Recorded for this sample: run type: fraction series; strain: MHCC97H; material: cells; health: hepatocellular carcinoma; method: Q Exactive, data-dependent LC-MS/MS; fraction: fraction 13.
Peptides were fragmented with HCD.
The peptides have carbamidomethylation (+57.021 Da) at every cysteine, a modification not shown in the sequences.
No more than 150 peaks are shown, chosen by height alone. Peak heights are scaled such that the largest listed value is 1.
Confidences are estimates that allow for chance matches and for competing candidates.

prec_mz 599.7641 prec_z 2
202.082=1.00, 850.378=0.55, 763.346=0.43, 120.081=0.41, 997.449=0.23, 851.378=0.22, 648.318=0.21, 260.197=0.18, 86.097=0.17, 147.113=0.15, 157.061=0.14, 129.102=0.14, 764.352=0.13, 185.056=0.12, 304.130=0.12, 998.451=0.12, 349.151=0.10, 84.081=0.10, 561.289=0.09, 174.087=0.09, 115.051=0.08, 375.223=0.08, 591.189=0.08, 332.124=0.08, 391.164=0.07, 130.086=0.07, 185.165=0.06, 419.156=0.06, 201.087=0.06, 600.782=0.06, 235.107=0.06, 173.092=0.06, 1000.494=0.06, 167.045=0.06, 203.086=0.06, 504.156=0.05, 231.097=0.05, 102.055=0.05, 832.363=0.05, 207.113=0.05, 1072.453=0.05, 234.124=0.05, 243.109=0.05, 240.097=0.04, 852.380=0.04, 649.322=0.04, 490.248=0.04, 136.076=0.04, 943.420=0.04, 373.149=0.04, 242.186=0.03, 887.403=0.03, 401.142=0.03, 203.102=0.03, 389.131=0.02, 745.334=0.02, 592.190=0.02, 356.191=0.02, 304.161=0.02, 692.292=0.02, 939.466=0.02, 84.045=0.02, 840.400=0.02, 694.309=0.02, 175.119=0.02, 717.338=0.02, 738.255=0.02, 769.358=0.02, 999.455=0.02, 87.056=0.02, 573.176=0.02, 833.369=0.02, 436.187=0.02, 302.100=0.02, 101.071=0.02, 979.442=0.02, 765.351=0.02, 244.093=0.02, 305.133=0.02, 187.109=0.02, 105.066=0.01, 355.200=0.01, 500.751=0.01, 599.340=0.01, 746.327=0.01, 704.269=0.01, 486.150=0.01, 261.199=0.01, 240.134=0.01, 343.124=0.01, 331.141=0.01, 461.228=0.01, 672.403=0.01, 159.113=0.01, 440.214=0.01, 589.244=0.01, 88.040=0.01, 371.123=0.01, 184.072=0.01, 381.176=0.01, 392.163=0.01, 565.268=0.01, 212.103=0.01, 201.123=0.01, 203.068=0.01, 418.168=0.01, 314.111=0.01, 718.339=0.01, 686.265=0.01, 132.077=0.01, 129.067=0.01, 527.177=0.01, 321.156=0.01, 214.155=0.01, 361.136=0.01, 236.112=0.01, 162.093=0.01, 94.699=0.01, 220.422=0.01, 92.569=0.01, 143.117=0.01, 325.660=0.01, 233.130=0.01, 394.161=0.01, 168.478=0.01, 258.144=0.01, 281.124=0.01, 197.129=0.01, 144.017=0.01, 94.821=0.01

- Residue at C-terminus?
  Lysine [K].

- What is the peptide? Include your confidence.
  SNFSN[Deamidated]SADDIK - high, 99%

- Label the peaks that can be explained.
  y1+ at 147.113; y2+ at 260.197; y3+ at 375.223; y4+ at 490.248; y5+ at 561.289; y6+ at 648.318; y7+ at 763.346; y8+ at 850.378; y9+ at 997.449; b2+ at 202.082; b3+ at 349.151; b4+ at 436.187; y1-H2O+ at 129.102; y1-NH3+ at 130.086; y2-H2O+ at 242.186; y7-H2O+ at 745.334; y7-NH3+ at 746.327; y8-H2O+ at 832.363; y9-H2O+ at 979.442; b2-H2O+ at 184.072; b2-NH3+ at 185.056; b3-H2O+ at 331.141; b3-NH3+ at 332.124; b4-H2O+ at 418.168; b4-NH3+ at 419.156; a2+ at 174.087; a3+ at 321.156; SN[Deamidated] internal at 203.068; FS-CO internal at 207.113; FS internal at 235.107; ADD internal at 302.100; SN[Deamidated]SA internal at 361.136; N[Deamidated]SAD internal at 389.131; imm K-NH3 at 84.081; imm L/I at 86.097; imm N at 87.056; imm D at 88.040; imm F at 120.081; b2+ 13C at 203.086; FS internal 13C at 236.112; y2+ 13C at 261.199; y6+ 13C at 649.322; y7+ 13C at 764.352; y7+ 13C2 at 765.351; y8-H2O+ 13C at 833.369; y8+ 13C at 851.378; y8+ 13C2 at 852.380; y9+ 13C at 998.451; y9+ 13C2 at 999.455